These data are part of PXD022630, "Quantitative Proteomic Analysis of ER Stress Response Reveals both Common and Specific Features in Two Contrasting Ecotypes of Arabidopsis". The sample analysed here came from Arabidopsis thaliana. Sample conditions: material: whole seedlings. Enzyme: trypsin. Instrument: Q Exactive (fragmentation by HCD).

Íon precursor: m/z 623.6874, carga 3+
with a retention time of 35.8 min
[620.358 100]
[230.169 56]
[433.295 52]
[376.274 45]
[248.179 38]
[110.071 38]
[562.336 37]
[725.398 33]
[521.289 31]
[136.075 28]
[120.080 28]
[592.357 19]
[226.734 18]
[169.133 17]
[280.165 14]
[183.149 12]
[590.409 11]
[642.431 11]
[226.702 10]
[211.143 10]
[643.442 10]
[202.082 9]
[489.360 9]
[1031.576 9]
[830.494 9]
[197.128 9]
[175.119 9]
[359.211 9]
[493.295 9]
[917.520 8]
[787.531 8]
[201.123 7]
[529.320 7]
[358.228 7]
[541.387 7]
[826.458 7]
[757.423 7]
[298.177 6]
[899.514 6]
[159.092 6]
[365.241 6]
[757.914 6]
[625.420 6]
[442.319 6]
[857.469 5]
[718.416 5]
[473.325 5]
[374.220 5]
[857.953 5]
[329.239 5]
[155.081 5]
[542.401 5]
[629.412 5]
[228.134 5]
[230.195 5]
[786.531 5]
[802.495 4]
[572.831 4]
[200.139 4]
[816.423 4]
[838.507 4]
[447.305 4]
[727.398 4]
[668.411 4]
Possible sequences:
  [TMT6plex]-GSFVPISNLYEGK[TMT6plex] (99%)
Modifications: a TMT 6/10/11-plex tag on the N-terminus and a TMT 6/10/11-plex tag on K13
Molecular formula: C81[13C]8H139N17[15N]2O24
Theoretical neutral mass: 1868.0449 Da
Mass error: -2.4 ppm
Explained intensity: 65%
Backbone bonds with an ion: 10 of 12
Precursor neutral mass: 1868.040 Da
Residues the ladder does not order: G1-S2, P5-I6
Peaks accounted for: 376.274 -> y1+; 433.295 -> y2+; 562.336 -> y3+; 725.398 -> y4+; 374.220 -> b2+; 521.289 -> b3+; 620.358 -> b4+; 830.494 -> b6+; 917.520 -> b7+; 1031.576 -> b8+; 899.514 -> b7-H2O+; 493.295 -> a3+; 592.357 -> a4+; 802.495 -> a6+; 169.133 -> int VP-CO; 183.149 -> int PI-CO; 197.128 -> int VP; 200.139 -> int NL-CO; 201.123 -> int IS; 202.082 -> int SN; 211.143 -> int PI; 228.134 -> int NL; 280.165 -> int PIS-H2O; 298.177 -> int PIS; 120.080 -> F immonium; 136.075 -> Y immonium; 230.169 -> whole tag